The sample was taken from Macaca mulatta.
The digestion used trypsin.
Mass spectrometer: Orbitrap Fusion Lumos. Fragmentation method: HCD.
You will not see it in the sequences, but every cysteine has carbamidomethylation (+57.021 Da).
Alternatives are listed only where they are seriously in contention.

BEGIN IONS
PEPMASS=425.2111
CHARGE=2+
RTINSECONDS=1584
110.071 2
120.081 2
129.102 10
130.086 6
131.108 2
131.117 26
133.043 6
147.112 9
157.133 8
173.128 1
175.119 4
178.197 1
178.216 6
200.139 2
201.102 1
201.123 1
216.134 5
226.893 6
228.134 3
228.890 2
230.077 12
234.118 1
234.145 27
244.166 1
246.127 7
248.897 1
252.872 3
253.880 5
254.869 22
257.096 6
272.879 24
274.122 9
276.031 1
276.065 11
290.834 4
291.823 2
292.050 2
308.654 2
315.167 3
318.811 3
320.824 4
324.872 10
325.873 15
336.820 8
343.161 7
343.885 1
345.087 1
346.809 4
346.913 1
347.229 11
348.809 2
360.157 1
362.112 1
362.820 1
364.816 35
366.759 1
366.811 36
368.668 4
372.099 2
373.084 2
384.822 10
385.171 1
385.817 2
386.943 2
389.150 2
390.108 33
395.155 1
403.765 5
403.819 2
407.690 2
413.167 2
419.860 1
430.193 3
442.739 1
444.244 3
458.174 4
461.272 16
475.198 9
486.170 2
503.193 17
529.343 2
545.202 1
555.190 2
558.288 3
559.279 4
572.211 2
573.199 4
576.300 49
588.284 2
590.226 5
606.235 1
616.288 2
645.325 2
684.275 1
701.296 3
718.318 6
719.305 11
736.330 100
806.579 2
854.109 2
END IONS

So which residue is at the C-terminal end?
K = lysine.

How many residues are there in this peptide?
Number of residues: 7.

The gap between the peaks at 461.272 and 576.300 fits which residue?
Taking the difference yields 115.028, in agreement with aspartate (D), residue mass 115.027.

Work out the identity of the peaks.
147.112 -> y1 +K | 234.145 -> y2 +S | 347.229 -> y3 +L | 461.272 -> y4 +N | 576.300 -> y5 +D | 736.330 -> y6 +C | 368.668 -> y6++ | 274.122 -> b2 +LC | 389.150 -> b3 +D | 503.193 -> b4 +N | 129.102 -> y1-H2O | 130.086 -> y1-NH3 | 216.134 -> y2-H2O | 444.244 -> y4-NH3 | 558.288 -> y5-H2O | 559.279 -> y5-NH3 | 718.318 -> y6-H2O | 719.305 -> y6-NH3 | 360.157 -> y6-NH3++ | 486.170 -> b4-NH3 | 246.127 -> a2 | 475.198 -> a4 | 173.128 -> internal LS-CO | 200.139 -> internal NL-CO | 201.123 -> internal LS | 228.134 -> internal NL | 230.077 -> internal DN | 276.065 -> internal CD | 315.167 -> internal NLS | 343.161 -> internal DNL | 390.108 -> internal CDN | 430.193 -> internal DNLS | 133.043 -> Imm-C(cam)

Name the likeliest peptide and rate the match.
LCDNLSK - 0.99

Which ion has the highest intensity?
What appears at m/z 736.330 is y6, namely the last 6 residues (CDNLSK), charge 1+.